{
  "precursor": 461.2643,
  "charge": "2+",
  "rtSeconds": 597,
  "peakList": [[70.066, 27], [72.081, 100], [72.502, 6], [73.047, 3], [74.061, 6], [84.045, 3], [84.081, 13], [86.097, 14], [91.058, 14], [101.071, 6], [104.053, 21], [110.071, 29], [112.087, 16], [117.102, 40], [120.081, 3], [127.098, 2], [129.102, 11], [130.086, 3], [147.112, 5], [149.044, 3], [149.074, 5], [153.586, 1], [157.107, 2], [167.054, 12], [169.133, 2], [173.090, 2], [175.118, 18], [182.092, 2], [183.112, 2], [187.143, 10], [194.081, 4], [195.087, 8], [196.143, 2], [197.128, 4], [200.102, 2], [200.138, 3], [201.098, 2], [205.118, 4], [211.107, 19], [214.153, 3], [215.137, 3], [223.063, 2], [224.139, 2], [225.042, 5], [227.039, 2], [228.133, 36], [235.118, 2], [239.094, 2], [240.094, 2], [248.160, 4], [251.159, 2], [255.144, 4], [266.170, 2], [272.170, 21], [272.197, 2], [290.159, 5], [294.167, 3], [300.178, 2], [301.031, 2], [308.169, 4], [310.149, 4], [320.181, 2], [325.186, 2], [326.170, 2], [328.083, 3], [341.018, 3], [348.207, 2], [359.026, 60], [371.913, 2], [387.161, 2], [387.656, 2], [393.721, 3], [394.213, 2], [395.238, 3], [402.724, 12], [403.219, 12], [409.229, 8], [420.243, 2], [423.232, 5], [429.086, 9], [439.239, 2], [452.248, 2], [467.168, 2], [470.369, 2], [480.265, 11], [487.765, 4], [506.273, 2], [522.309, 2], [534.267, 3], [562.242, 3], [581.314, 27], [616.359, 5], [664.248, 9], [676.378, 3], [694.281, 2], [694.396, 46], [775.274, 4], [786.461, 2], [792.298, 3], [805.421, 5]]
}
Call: VQLTAHPR (99%)
Modifications: none
Calculated monoisotopic mass: 920.5192 Da
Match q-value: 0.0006
From protein: Biopolymer transport protein exbD (exbD, A0A0K2G8T1)
Residues: 78-85
Species: Nitrospira moscoviensis
Neutral mass: 920.514 Da
Stretches of unproven order: V1-Q2
Fragment annotation: 70.066 imm P, 72.081 imm V, 74.061 imm T, 84.045 imm Q-NH3, 86.097 imm L/I, 101.071 imm Q, 110.071 imm H, 112.087 imm R-NH3, 157.107 y1-H2O, 173.090 int TA, 175.118 y1, 187.143 int LT-CO, 197.128 int LT-H2O, 200.138 a2, 211.107 b2-NH3, 215.137 int LT, 228.133 b2, 235.118 int HP, 255.144 y2-NH3, 272.170 y2, 310.149 int TAH, 402.724 y7-H2O²⁺, 403.219 y7-NH3²⁺, 409.229 y3, 423.232 int LTAH, 480.265 y4, 581.314 y5, 694.396 y6, 805.421 y7-NH3

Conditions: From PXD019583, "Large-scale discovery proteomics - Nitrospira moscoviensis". Sample origin: Nitrospira moscoviensis. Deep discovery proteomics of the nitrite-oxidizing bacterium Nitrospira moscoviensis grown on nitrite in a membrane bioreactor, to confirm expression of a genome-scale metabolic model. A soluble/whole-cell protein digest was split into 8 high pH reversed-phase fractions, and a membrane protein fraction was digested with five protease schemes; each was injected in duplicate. Sample details: run type: fraction series; strain: M-1; genome: NZ_CP011801.1; material: cells; medium: NOB mineral salts medium with nitrite; setting: membrane bioreactor, steady state; extract: soluble protein fraction, high pH reversed-phase fractionated; fraction: high pH fraction 3. Enzyme: trypsin. Which instrument? Q Exactive.